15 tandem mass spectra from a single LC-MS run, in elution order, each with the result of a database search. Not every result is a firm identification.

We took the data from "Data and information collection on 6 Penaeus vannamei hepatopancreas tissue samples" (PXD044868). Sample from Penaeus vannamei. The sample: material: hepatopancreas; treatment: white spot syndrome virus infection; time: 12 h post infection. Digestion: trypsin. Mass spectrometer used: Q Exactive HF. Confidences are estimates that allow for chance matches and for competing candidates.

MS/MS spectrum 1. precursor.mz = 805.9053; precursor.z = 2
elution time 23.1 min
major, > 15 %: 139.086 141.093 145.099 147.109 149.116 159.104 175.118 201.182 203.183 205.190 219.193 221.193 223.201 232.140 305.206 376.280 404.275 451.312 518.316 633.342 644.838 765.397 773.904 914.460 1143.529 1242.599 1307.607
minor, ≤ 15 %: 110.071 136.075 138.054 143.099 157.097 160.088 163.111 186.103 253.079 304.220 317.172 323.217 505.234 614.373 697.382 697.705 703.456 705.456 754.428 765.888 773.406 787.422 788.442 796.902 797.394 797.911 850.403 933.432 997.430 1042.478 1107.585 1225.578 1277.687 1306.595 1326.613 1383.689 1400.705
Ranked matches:
* [iTRAQ8plex]-VNDC[Carbamidomethyl]GM[Oxidation]YK[iTRAQ8plex] (confidence 99%)
Formula: C54[13C]14H111N17[15N]2O21S2 | Monoisotopic mass: 1609.8054 Da | Bonds covered: 5 of 7 | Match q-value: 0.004 | Neutral mass: 1609.796 Da
Fragment assignments: 136.075 (immonium Y), 305.206 (intact tag), 376.280 (a1), 404.275 (b1), 451.312 (y1), 518.316 (b2), 614.373 (y2), 633.342 (b3), 754.428 (y4-CH4SO), 773.904 (precursor-CH4SO^2+), 914.460 (y5-CH4SO), 933.432 (b6-CH4SO), 997.430 (b6), 1143.529 (y7-CH4SO)

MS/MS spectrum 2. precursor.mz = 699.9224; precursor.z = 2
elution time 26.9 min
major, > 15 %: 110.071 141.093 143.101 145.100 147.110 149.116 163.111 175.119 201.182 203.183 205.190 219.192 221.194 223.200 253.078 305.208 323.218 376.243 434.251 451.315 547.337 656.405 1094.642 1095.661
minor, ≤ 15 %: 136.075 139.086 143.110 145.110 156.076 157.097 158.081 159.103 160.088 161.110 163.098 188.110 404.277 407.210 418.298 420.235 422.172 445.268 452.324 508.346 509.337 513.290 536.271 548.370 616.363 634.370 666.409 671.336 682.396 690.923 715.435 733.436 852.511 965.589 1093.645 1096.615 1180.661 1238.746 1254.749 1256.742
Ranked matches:
* [iTRAQ8plex]-EISVTNK[iTRAQ8plex] (confidence 45%)
Neutral mass: 1397.830 Da
Fragment assignments: 434.251 (b1), 451.315 (y1), 547.337 (b2), 616.363 (b3-H2O), 634.370 (b3), 666.409 (y3), 690.923 (precursor-H2O^2+), 715.435 (b4-H2O), 733.436 (b4), 852.511 (y5), 965.589 (y6)

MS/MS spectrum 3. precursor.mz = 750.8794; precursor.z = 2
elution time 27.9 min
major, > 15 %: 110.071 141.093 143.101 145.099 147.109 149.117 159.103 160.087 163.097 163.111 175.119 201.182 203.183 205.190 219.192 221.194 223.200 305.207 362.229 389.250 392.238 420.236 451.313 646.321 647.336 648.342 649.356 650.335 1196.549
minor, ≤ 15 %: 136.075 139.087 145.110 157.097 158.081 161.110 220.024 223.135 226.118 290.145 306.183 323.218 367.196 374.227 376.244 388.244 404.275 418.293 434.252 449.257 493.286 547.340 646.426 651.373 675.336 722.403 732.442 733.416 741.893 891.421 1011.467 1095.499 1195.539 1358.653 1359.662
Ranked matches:
* [iTRAQ8plex]-TGFSEGNDITR (confidence 70%)
Neutral mass: 1499.744 Da
Fragment assignments: 175.119 (y1), 389.250 (y3), 675.336 (y6), 891.421 (y8), 1095.499 (y10)

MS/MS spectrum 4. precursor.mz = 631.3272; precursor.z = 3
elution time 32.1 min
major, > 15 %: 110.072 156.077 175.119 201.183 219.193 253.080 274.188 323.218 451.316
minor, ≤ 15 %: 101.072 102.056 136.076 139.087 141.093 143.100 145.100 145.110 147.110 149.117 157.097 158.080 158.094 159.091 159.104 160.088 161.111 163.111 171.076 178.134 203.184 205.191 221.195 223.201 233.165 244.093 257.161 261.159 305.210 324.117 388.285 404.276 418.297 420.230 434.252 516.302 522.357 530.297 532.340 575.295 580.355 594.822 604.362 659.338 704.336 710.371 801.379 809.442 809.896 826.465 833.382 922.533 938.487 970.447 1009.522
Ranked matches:
* LFDK[iTRAQ8plex]NHEEWDVR (confidence 99%)
Formula: C78[13C]7H126N23[15N]O25 | Monoisotopic mass: 1890.9531 Da | Bonds covered: 7 of 11 | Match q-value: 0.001 | Neutral mass: 1890.960 Da
Fragment assignments: 102.056 (immonium E), 110.072 (immonium H), 158.094 (y1-NH3), 159.091 (immonium W), 175.119 (y1), 233.165 (a2), 257.161 (y2-NH3), 261.159 (b2), 274.188 (y2), 530.297 (b6^2+), 575.295 (y4), 594.822 (b7^2+), 659.338 (b8^2+), 704.336 (y5), 801.379 (b10-NH3^2+), 809.442 (internal FDK[iTRAQ8plex]N), 809.896 (b10^2+), 833.382 (y6), 922.533 (b5), 970.447 (y7)

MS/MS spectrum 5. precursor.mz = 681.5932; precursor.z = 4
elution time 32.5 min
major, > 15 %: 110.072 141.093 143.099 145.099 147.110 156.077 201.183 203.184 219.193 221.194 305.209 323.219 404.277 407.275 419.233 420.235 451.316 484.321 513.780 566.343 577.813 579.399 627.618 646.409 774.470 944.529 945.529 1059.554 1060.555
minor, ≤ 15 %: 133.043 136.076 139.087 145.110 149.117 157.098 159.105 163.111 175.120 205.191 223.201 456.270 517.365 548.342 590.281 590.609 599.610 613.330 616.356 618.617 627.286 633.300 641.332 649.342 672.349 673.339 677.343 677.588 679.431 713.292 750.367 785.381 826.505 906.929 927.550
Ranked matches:
* [iTRAQ8plex]-VLEQHDQAGGC[Carbamidomethyl]C[Carbamidomethyl]HTFIDK[iTRAQ8plex] (confidence 99%)
Formula: C102[13C]14H183N33[15N]2O36S2 | Monoisotopic mass: 2722.3417 Da | Bonds covered: 14 of 17 | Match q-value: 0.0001 | Neutral mass: 2722.344 Da
Fragment assignments: 110.072 (immonium H), 133.043 (immonium C(cam)), 404.277 (b1), 451.316 (y1), 456.270 (b5^2+), 513.780 (b6^2+), 517.365 (b2), 548.342 (y2-H2O), 566.343 (y2), 577.813 (b7^2+), 599.610 (b13^3+), 613.330 (b8^2+), 633.300 (b14^3+), 646.409 (b3), 677.343 (precursor-NH3^4+), 677.588 (precursor-NH3^4+ isotope), 679.431 (y3), 750.367 (b11^2+), 774.470 (b4), 785.381 (y11^2+), 826.505 (y4), 906.929 (y13^2+), 927.550 (y5)

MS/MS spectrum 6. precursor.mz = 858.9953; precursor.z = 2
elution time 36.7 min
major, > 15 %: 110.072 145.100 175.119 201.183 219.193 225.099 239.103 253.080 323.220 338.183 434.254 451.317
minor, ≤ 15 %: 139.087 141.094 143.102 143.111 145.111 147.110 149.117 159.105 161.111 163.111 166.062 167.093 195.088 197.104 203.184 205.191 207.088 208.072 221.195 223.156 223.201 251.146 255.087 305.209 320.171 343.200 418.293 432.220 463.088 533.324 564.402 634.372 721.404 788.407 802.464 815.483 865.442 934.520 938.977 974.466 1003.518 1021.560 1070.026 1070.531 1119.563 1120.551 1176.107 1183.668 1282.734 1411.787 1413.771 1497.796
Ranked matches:
* [iTRAQ8plex]-EVTSVNSMLK[iTRAQ8plex] at M+1 (confidence 90%)
Formula: C60[13C]14H130N18[15N]2O23S | Monoisotopic mass: 1714.9749 Da | Bonds covered: 7 of 9 | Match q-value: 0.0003 | Neutral mass: 1715.976 Da (M+1 peak)
Fragment assignments: 434.254 (b1), 451.317 (y1), 533.324 (b2), 564.402 (y2), 634.372 (b3), 721.404 (b4), 802.464 (b5-H2O), 934.520 (b6), 1183.668 (y8), 1282.734 (y9)

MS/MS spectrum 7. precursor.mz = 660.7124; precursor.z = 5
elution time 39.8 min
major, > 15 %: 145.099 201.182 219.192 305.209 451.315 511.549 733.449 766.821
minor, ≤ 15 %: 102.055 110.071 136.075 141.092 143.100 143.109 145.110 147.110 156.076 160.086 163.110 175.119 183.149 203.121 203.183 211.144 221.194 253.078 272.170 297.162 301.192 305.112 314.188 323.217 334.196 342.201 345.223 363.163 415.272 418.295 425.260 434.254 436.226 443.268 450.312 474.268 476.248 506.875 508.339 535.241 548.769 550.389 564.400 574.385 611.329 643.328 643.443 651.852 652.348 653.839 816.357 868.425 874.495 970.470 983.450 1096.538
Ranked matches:
* [iTRAQ8plex]-EC[Carbamidomethyl]EHDYHGAD[Methyl]VFTNPILDEQHEGIR (confidence 15%)
* [iTRAQ8plex]-EC[Carbamidomethyl]EHD[Methyl]YHGADVFTNPILDEQHEGIR (confidence 15%)
* [iTRAQ8plex]-EC[Carbamidomethyl]E[Methyl]HDYHGADVFTNPILDEQHEGIR (confidence 10%)
The site of the modification is ambiguous.
Neutral mass: 3298.526 Da
Fragment assignments, taking the likeliest candidate: 102.055 (immonium E), 110.071 (immonium H), 136.075 (immonium Y), 175.119 (y1), 297.162 (y5-H2O^2+), 342.201 (internal ILD), 345.223 (y3), 363.163 (internal FTN), 434.254 (b1), 436.226 (y11^3+), 474.268 (y4), 511.549 (b10^3+), 548.769 (y9^2+), 611.329 (y5), 653.839 (y11^2+), 766.821 (b10^2+), 816.357 (b11^2+), 868.425 (y7), 983.450 (y8), 1096.538 (y9)

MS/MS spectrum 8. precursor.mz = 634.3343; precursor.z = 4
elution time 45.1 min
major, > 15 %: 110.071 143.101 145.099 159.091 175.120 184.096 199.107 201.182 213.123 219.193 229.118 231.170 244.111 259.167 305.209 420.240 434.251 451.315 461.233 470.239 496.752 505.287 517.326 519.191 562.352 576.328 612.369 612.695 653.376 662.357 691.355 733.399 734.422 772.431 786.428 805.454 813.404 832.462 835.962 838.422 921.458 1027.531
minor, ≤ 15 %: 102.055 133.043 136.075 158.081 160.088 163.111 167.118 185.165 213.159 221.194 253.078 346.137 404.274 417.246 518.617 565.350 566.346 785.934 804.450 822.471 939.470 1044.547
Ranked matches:
* [iTRAQ8plex]-N[Deamidated]LEAVETLGSTSTIC[Carbamidomethyl]SDK[iTRAQ8plex] (confidence 90%)
Formula: C92[13C]14H180N26[15N]2O40S | Monoisotopic mass: 2533.3043 Da | Bonds covered: 9 of 17 | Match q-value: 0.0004 | Neutral mass: 2533.308 Da
Fragment assignments: 102.055 (immonium E), 133.043 (immonium C(cam)), 305.209 (intact tag), 420.240 (b1), 451.315 (y1), 566.346 (y2), 653.376 (y3), 662.357 (b3), 733.399 (b4), 813.404 (y4), 832.462 (b5), 1027.531 (y6), 1044.547 (b7-H2O)

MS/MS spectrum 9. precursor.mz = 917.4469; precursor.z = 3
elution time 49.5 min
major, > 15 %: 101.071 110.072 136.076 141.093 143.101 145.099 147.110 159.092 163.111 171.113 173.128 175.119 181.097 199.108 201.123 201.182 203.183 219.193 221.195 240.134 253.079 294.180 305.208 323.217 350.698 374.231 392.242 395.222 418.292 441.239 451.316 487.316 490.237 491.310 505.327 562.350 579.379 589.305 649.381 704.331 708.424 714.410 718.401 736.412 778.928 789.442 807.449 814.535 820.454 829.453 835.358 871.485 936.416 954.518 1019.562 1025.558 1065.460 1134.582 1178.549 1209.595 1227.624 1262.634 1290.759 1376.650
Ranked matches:
* [iTRAQ8plex]-SVASSAFAN[Deamidated]SFPTIETMDVSNNR (confidence 80%)
* [iTRAQ8plex]-SVASSAFANSFPTIETMDVSNNR at M+1 (confidence 10%)
Deamidation and a 13C precursor both add about 1 Da.
Neutral mass: 2749.319 Da
Fragment assignments, taking the likeliest candidate: 175.119 (y1), 392.242 (b1), 490.237 (y4), 491.310 (b2), 562.350 (b3), 589.305 (y5), 649.381 (b4), 704.331 (y6), 718.401 (b5-H2O), 736.412 (b5), 789.442 (b6-H2O), 807.449 (b6), 835.358 (y7), 936.416 (y8), 954.518 (b7), 1025.558 (b8), 1065.460 (y9), 1178.549 (y10), 1209.595 (b10-H2O), 1227.624 (b10), 1376.650 (y12)

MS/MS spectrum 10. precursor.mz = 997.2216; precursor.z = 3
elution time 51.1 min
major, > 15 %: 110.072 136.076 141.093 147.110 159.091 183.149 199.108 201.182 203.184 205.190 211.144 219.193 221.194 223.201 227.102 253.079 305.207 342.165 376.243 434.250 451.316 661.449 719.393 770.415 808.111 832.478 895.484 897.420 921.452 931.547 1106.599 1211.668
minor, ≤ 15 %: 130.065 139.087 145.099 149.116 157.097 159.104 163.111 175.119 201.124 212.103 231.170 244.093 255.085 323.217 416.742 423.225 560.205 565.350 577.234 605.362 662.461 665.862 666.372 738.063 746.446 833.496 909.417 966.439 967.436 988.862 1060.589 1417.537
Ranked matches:
* [iTRAQ8plex]-EWSVDIHGEK[iTRAQ8plex]PPVEPIILPEP (confidence 65%)
Neutral mass: 2988.643 Da
Fragment assignments: 110.072 (immonium H), 159.091 (immonium W), 227.102 (y2-H2O), 342.165 (y3), 423.225 (internal PPVE), 434.250 (b1), 895.484 (b10^2+), 921.452 (b5), 1106.599 (b14^2+), 1211.668 (b16^2+)

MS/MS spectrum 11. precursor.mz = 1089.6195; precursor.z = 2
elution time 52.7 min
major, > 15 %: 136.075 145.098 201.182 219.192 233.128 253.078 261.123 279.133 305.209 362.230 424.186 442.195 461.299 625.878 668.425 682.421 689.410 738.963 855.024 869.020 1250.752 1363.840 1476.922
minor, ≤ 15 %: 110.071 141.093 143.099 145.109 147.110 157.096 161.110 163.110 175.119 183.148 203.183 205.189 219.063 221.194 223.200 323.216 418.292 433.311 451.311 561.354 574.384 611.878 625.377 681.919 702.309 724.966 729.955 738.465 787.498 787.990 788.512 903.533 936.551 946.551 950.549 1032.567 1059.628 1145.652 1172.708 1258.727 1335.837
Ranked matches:
* [iTRAQ8plex]-GVLDK[iTRAQ8plex]EILPYYPY (confidence 99%)
Formula: C91[13C]14H160N20[15N]2O27 | Monoisotopic mass: 2177.2234 Da | Bonds covered: 9 of 12 | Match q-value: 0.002 | Neutral mass: 2177.224 Da
Fragment assignments: 136.075 (immonium Y), 261.123 (y2-H2O), 279.133 (y2), 305.209 (intact tag), 362.230 (b1), 424.186 (y3-H2O), 442.195 (y3), 461.299 (b2), 574.384 (b3), 625.878 (b6^2+), 682.421 (b7^2+), 689.410 (b4), 702.309 (y5), 729.955 (b8-H2O^2+), 738.963 (b8^2+), 788.512 (internal K[iTRAQ8plex]EIL), 869.020 (b10^2+), 950.549 (b11^2+), 1250.752 (b6), 1335.837 (a7), 1363.840 (b7), 1476.922 (b8)

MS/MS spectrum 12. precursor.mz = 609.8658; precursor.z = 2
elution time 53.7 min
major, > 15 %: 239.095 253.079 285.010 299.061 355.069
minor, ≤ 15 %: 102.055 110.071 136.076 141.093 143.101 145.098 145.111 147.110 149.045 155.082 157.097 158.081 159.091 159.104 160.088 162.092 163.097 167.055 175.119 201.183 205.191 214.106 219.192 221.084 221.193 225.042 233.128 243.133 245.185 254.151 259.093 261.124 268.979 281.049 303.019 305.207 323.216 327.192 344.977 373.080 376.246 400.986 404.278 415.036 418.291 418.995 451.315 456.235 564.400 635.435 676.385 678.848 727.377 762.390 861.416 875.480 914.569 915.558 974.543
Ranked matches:
* [iTRAQ8plex]-VDENIVLL (confidence 45%)
Neutral mass: 1217.717 Da
Fragment assignments: 102.055 (immonium E), 245.185 (y2), 404.278 (b1), 762.390 (b4), 875.480 (b5), 974.543 (b6)

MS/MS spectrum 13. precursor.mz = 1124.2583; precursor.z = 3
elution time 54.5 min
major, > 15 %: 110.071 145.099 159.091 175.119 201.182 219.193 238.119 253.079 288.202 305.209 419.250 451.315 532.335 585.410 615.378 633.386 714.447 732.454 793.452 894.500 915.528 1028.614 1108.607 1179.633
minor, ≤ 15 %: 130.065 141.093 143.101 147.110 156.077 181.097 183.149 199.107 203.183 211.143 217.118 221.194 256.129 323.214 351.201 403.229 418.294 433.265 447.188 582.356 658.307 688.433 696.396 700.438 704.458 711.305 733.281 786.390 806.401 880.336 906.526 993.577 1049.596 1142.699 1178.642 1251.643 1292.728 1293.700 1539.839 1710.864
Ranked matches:
* [iTRAQ8plex]-NITVPGYEN[Deamidated]GNFVGPTILADVTPNMK[iTRAQ8plex] (confidence 80%)
* [iTRAQ8plex]-NITVPGYENGN[Deamidated]FVGPTILADVTPNMK[iTRAQ8plex] (confidence 10%)
The site of the modification is ambiguous.
Neutral mass: 3369.753 Da
Fragment assignments, taking the likeliest candidate: 181.097 (internal PT-H2O), 199.107 (internal PT), 238.119 (internal GPT-H2O), 256.129 (internal GPT), 419.250 (b1), 447.188 (internal PGYE), 451.315 (y1), 532.335 (b2), 582.356 (y2), 615.378 (b3-H2O), 633.386 (b3), 696.396 (y3), 704.458 (a4), 714.447 (b4-H2O), 732.454 (b4), 793.452 (y4), 894.500 (y5), 993.577 (y6), 1049.596 (b7), 1108.607 (y7), 1178.642 (b8), 1179.633 (y8), 1292.728 (y9), 1710.864 (b13)

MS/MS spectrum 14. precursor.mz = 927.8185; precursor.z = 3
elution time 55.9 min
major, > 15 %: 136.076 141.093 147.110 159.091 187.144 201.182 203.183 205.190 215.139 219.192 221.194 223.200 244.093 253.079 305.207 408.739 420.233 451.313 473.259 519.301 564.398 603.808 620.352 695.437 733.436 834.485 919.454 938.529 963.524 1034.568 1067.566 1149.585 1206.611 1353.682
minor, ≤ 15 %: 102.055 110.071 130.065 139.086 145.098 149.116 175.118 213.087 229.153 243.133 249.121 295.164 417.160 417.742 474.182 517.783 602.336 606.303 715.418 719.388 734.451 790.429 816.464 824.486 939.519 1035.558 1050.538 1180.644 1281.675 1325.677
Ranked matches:
* [iTRAQ8plex]-DVTITEAN[Deamidated]GFFTLENEMLK[iTRAQ8plex] (confidence 99%)
Formula: C110[13C]14H197N27[15N]2O40S | Monoisotopic mass: 2780.4404 Da | Bonds covered: 18 of 18 | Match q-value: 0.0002 | Neutral mass: 2780.434 Da
Fragment assignments: 102.055 (immonium E), 187.144 (internal TI-CO), 215.139 (internal TI), 243.133 (internal LE), 244.093 (internal EN), 249.121 (internal FT), 417.160 (internal TEAN[Deamidated]), 420.233 (b1), 451.313 (y1), 519.301 (b2), 564.398 (y2), 602.336 (b3-H2O), 620.352 (b3), 695.437 (y3), 715.418 (b4-H2O), 733.436 (b4), 816.464 (b5-H2O), 824.486 (y4), 834.485 (b5), 938.529 (y5), 963.524 (b6), 1034.568 (b7), 1050.538 (y6-NH3), 1067.566 (y6), 1149.585 (b8), 1180.644 (y7), 1206.611 (b9), 1281.675 (y8), 1325.677 (a10), 1353.682 (b10)

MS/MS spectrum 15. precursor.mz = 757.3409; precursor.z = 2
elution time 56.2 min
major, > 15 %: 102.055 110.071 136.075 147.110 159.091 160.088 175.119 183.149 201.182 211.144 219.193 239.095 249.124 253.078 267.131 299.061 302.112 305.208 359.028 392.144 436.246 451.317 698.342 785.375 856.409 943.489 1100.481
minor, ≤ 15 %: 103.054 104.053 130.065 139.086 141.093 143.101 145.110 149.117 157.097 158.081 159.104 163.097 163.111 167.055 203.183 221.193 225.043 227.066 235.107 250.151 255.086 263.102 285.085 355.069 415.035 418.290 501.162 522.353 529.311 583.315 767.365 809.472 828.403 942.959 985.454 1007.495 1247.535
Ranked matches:
* [iTRAQ8plex]-MFDSAEDFFT (confidence 99%)
Formula: C62[13C]7H96N13[15N]O22S | Monoisotopic mass: 1512.6750 Da | Bonds covered: 8 of 9 | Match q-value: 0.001 | Neutral mass: 1512.667 Da
Fragment assignments: 102.055 (y1-H2O), 104.053 (immonium M), 249.124 (y2-H2O), 267.131 (y2), 305.208 (intact tag), 392.144 (internal EDF), 436.246 (b1), 583.315 (b2), 698.342 (b3), 767.365 (b4-H2O), 785.375 (b4), 856.409 (b5), 985.454 (b6), 1100.481 (b7), 1247.535 (b8)